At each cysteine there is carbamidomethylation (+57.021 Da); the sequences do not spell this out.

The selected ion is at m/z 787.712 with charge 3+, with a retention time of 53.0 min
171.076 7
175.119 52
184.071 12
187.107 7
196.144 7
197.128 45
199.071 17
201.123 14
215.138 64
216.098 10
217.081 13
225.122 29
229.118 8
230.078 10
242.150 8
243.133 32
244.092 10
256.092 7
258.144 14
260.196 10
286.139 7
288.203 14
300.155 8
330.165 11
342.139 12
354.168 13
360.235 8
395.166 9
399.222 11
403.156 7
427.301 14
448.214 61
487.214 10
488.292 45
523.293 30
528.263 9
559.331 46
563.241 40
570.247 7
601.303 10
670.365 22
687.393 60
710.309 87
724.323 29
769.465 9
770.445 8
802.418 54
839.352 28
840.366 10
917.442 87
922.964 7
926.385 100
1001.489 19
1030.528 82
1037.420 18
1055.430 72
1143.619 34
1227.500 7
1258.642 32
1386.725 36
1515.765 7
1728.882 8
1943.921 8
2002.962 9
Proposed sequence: GSGGTGTDVNEKDILDDQAGAGKR, 99%
Molecular formula: C94H157N31O40
Monoisotopic mass: 2360.1204 Da
Backbone bonds with an ion: 14 of 23
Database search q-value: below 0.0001
Precursor neutral mass: 2360.114 Da
Order not fixed by the main ion series: G1-T5, G6-D8, V9-N10, G20-A21, G22-K23
Fragment ions: 175.12 (y1) | 184.07 (b3-H2O) | 216.10 (int GGT) | 342.14 (b5-H2O) | 360.24 (y3) | 487.21 (int NEKD) | 488.29 (y5) | 559.33 (y6) | 670.37 (y7-NH3) | 687.39 (y7) | 802.42 (y8) | 917.44 (y9) | 1001.49 (y19++) | 1030.53 (y10) | 1143.62 (y11) | 1258.64 (y12) | 1386.73 (y13) | 1515.77 (y14) | 1728.88 (y16)

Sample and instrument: The sample was taken from Schistosoma mansoni. The sample: material: male posterior third (back end); time: adult, 45 days after mouse infection; sex: male. Protein cleavage by trypsin.